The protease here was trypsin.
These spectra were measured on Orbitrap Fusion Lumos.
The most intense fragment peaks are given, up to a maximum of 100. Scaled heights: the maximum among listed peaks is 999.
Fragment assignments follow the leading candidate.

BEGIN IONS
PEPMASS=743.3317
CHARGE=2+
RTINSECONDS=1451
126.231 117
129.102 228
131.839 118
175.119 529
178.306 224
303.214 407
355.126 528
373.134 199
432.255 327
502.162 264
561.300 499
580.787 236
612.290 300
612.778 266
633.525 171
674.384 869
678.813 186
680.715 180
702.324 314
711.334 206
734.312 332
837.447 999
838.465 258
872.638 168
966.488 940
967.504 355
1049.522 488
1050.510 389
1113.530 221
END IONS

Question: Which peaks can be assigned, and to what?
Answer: 175.119 = y1 +R, 303.214 = y2 +K, 432.255 = y3 +E, 561.300 = y4 +E, 674.384 = y5 +L, 837.447 = y6 +Y, 966.488 = y7 +E, 1113.530 = y8 +M(ox), 678.813 = y10++ +DQ, 373.134 = b3 +EDQ, 1049.522 = y8-CH4SO, 612.290 = y9-H2O++, 612.778 = y9-NH3++, 355.126 = b3-H2O, 502.162 = b4-H2O, 711.334 = precursor-CH4SO++

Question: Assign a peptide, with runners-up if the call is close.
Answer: EDQM(ox)EYLEEKR, probability 99%